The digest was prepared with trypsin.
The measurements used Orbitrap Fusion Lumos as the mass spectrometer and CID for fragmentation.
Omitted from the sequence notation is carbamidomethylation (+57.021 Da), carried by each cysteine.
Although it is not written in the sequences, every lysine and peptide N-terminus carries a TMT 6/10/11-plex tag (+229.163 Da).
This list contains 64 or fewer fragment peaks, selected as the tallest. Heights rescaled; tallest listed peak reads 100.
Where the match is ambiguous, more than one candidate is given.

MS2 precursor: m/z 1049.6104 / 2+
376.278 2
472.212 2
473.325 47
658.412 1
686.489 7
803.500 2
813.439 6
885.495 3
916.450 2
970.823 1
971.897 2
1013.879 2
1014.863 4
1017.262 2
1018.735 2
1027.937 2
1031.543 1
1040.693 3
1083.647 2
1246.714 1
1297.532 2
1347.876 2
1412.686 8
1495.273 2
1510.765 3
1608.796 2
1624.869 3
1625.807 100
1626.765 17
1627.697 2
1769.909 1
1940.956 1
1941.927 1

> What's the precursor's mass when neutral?
Applying (m/z − 1.00728) × 2 yields 2097.206 Da.

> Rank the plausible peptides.
VKPWNYTYDPK [0.99]

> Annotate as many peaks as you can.
376.28 → y1
473.33 → y2
1412.69 → y9
1769.91 → y10
885.50 → y10^2
686.49 → b2
1083.65 → b5
1246.71 → b6
1625.81 → b9
813.44 → b9^2
1608.80 → b9-NH3

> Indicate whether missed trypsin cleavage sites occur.
Missed sites: 0.

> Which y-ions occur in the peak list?
y1, y2, y9 and y10.

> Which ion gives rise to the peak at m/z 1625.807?
mz=1625.807; ion=b9; description=the first 9 residues (VKPWNYTYD), charge 1+